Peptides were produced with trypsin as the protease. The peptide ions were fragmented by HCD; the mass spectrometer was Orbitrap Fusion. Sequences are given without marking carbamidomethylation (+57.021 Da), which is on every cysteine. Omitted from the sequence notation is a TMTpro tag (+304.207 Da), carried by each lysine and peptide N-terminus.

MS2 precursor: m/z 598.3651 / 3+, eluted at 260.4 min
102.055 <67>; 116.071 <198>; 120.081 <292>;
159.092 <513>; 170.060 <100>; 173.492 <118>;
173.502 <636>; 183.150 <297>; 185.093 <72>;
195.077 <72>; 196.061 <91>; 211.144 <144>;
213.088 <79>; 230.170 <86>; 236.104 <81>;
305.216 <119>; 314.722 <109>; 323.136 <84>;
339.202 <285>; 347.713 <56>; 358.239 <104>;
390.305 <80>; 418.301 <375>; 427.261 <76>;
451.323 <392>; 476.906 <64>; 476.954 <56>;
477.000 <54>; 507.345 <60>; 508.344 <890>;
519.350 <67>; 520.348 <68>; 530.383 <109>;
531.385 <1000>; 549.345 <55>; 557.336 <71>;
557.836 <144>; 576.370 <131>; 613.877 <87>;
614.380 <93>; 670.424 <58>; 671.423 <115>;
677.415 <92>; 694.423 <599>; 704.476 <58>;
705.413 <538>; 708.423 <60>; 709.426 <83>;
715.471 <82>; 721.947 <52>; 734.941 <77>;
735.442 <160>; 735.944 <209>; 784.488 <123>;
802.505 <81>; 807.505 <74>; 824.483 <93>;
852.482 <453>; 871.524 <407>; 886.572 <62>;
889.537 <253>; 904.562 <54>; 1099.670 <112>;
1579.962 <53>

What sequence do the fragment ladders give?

The precursor, m/z 598.3651 with charge state 3+, has neutral mass 1792.073 Da.

Take water plus a proton (19.018) as the start and read the y series from the C-terminus:
y1 451.323: +432.305 = K(+304.21)
y2 508.344: +57.021 = G
y3 694.423: +186.079 = W
y4 807.505: +113.082 = L/I
y5 904.562: +97.057 = P
The last y ion falls 888.52 short of MH+, which corresponds to an open gap

b series, read from the N-terminus, beginning at a proton (1.007):
b1 418.301: +417.294 = L/I with the terminal +304.21
b2 531.385: +113.084 = L/I
b4 715.471: +184.086 = a gap, perhaps P + S
b5 802.505: +87.034 = S
b6 889.537: +87.032 = S
b8 1099.670: +210.133 = a gap, perhaps L/I + P
Final b -> MH+ less water: 675.40 = an open gap

These singly charged ions give only part of the sequence: LL[gap 184.086]SSPLWGK. Each L may be isoleucine.

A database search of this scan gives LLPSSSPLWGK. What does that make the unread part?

184.086 Da is PS, whose residues add up to 184.085.
Calculated mass 1792.074 Da; observed 1792.073 Da.

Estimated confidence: 0.99
Assignments: 159.092 (immonium W), 183.150 (internal-LP-CO), 185.093 (internal-PS), 211.144 (internal-LP), 305.216 (whole tag), 339.202 (y3-NH3++), 347.713 (y3++), 390.305 (a1), 418.301 (b1), 451.323 (y1), 508.344 (y2), 531.385 (b2), 694.423 (y3), 715.471 (b4), 784.488 (b5-H2O), 802.505 (b5), 807.505 (y4), 871.524 (b6-H2O), 889.537 (b6), 904.562 (y5), 1099.670 (b8)